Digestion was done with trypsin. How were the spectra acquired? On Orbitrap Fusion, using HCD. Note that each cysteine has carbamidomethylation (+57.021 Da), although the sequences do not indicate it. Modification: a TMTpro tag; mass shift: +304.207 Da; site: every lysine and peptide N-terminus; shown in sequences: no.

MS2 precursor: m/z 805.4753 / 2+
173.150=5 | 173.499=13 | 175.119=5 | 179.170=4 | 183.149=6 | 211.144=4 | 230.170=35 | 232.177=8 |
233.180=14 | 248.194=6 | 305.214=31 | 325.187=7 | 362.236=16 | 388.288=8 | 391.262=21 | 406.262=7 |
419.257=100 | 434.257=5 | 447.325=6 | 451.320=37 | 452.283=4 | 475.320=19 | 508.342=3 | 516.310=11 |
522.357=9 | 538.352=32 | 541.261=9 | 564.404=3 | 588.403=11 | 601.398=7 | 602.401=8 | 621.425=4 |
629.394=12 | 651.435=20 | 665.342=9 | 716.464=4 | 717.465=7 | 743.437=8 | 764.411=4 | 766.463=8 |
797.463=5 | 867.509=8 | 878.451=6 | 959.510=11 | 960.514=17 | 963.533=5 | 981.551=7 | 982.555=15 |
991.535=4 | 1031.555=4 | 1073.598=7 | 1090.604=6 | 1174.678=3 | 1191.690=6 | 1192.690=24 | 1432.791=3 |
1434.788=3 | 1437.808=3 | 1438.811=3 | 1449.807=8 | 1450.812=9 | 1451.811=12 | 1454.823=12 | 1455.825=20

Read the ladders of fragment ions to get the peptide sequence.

The neutral mass of the precursor (m/z 805.4753, 2+) is 1608.936 Da.

The y series is read from the C-terminus and starts from water plus a proton (19.018):
y1 451.320: +432.302 = K(+304.21)
y2 538.352: +87.032 = S
y3 651.435: +113.083 = L/I
y4 766.463: +115.028 = D
y5 867.509: +101.046 = T
y6 981.551: +114.042 = N
y8 1191.690: +210.139 = a gap that fits L/I + P (order open)
Spacing between the final y ion and MH+: 418.25 = N with the terminal +304.21

Reading the b ions from the N-terminus, with a proton (1.007) as the start:
b1 419.257: +418.250 = N with the terminal +304.21
b2 516.310: +97.053 = P
b3 629.394: +113.084 = L/I
b4 743.437: +114.043 = N
b6 959.510: +216.073 = a gap that fits D + T, or E + S (order open)
Delta mass, final b ion to full peptide (MH+ minus water): 632.42 = unidentified residues

Matched to NPINTDISK, 1608.933 Da calc. Note that the steps do not separate L from I.

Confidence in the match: 99%
Peaks accounted for: 451.32 = y1, 538.35 = y2, 651.44 = y3, 766.46 = y4, 867.51 = y5, 434.26 = y5(2+), 981.55 = y6, 1191.69 = y8, 419.26 = b1, 516.31 = b2, 629.39 = b3, 743.44 = b4, 959.51 = b6, 391.26 = a1, 601.40 = a3, 183.15 = int. PI-CO, 211.14 = int. PI, 325.19 = int. PIN, 541.26 = int. PINTD, 305.21 = tag ion